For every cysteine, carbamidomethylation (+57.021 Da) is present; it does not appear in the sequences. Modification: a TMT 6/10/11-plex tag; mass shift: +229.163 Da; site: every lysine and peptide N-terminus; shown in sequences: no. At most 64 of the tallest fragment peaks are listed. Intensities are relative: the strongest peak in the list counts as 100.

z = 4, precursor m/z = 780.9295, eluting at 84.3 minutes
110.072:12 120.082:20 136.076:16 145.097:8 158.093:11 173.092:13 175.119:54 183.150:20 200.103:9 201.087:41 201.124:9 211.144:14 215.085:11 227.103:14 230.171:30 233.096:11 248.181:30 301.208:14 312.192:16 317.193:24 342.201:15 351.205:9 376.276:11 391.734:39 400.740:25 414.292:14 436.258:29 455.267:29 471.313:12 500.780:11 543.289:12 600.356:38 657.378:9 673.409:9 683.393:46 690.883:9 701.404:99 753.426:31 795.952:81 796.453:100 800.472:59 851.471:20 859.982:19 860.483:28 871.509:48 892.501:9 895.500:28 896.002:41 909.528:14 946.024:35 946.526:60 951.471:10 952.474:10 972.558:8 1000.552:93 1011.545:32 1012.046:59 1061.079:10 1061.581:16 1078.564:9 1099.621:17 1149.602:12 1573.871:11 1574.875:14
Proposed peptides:
* ALGETVAEVMTAQPLTIAADRPLPEAAR: 99%
Modified residues: only the fixed ones; Molecular formula: C133[13C]4H231N36[15N]O43S; Monoisotopic mass: 3119.6852 Da; Precursor mass error: +1.2 ppm; Share of listed intensity explained: 85%; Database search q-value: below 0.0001; From protein: CBS (SEM0025, Q8GJL5); Observed mass: 3119.689 Da
Ion assignments: 145.097 [TA-CO internal]; 158.093 [y1-NH3]; 173.092 [TA internal]; 175.119 [y1]; 183.150 [PL-CO internal]; 200.103 [AQ internal]; 201.087 [AE internal]; 201.124 [TV internal]; 211.144 [PL internal]; 215.085 [MT-H2O internal]; 227.103 [PE internal]; 230.171 [intact tag]; 233.096 [MT internal]; 301.208 [b1]; 312.192 [PLT internal]; 317.193 [y3]; 414.292 [b2]; 455.267 [y8²⁺]; 471.313 [b3]; 543.289 [y5]; 600.356 [b4]; 673.409 [a5]; 683.393 [b5-H2O]; 690.883 [y13²⁺]; 701.404 [b5]; 753.426 [y7]; 795.952 [y15²⁺]; 796.453 [y15²⁺ 13C]; 800.472 [b6]; 851.471 [y16-NH3²⁺]; 859.982 [y16²⁺]; 860.483 [y16²⁺ 13C]; 871.509 [b7]; 892.501 [y8-NH3]; 895.500 [y17²⁺]; 896.002 [y17²⁺ 13C]; 909.528 [y8]; 946.024 [y18²⁺]; 946.526 [y18²⁺ 13C]; 972.558 [a8]; 1000.552 [b8]; 1011.545 [y19²⁺]; 1012.046 [y19²⁺ 13C]; 1061.079 [y20²⁺]; 1061.581 [y20²⁺ 13C]; 1078.564 [y10-NH3]; 1099.621 [b9]; 1149.602 [y11-NH3]; 1573.871 [y15-NH3]; 1574.875 [y15-NH3 13C]

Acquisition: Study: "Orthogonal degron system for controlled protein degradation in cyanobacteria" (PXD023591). The sample was obtained from Synechococcus elongatus PCC 7942 = FACHB-805. Recorded for this sample: strain: PCC 7942; method: TMT labelling, nanoLC-MS/MS Q Exactive HF-X, HCD DDA; mixed conditions: uninduced, 2 h induced, 4 h induced degron system (3 replicates each). Proteins were subjected to digestion with trypsin.